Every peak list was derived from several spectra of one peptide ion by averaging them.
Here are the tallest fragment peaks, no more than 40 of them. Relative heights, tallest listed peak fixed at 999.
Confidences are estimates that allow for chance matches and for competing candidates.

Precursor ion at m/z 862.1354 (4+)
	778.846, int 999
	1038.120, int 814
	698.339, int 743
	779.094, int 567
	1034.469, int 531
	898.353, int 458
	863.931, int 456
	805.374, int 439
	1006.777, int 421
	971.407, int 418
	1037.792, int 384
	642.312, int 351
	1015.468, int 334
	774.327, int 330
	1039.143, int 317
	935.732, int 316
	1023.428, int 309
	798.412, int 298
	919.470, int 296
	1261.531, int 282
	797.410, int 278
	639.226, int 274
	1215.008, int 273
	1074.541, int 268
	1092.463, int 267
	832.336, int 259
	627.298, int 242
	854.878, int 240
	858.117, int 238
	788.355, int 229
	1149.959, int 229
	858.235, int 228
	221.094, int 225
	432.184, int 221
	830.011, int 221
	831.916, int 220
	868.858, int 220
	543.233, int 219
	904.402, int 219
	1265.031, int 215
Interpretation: YGNPPIYITEN[Deamidated]GM[Oxidation]GDVDHGDLPM[Oxidation]EVALDDHK [85%]
Modified residues: deamidation on N11, oxidation on M13 and oxidation on M23 | Formula: C148H221N37O54S2 | Share of listed intensity explained: 28% | Stretches of unproven order: Y1-G2, P5-I6, I8-E24, L27-K31
Assignments:
627.298 y5+
698.339 y6+
797.410 y7+
1037.792 y28+++
221.094 b2+
432.184 b4+
642.312 b6+
805.374 b7+
788.355 b7-NH3+
1038.120 y28+++ 13C

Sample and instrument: The sample is from Zea mays. Fragmented by CID.